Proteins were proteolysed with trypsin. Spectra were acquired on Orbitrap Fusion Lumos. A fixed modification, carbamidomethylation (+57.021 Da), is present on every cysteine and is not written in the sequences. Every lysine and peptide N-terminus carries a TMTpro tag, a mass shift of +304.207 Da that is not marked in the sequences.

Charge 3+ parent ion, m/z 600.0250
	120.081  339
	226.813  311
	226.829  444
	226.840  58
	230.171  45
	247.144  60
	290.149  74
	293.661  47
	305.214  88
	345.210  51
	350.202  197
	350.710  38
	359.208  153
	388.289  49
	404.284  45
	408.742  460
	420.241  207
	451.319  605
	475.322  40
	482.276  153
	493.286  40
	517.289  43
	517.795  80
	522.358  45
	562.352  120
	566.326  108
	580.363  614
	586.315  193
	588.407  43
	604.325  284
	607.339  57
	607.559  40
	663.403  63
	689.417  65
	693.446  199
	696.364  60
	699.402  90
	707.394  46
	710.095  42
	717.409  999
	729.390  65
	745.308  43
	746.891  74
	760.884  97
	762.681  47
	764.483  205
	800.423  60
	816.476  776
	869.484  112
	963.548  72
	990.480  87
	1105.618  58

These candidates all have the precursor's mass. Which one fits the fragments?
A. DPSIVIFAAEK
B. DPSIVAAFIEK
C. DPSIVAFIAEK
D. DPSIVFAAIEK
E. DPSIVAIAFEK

Best fit: D
Compare the matched b and y ions: 7 for A, 9 for B, 8 for C, 11 for D and 7 for E.

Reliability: 99%
Interpreted peaks: 451.32 y1 | 580.36 y2 | 693.45 y3 | 764.48 y4 | 420.24 b1 | 517.29 b2 | 604.33 b3 | 717.41 b4 | 816.48 b5 | 963.55 b6 | 1105.62 b8 | 562.35 y2-H2O | 586.32 b3-H2O | 699.40 b4-H2O | 689.42 a4 | 247.14 internal-VF | 290.15 internal-FAA | 120.08 immonium F | 305.21 cleaved tag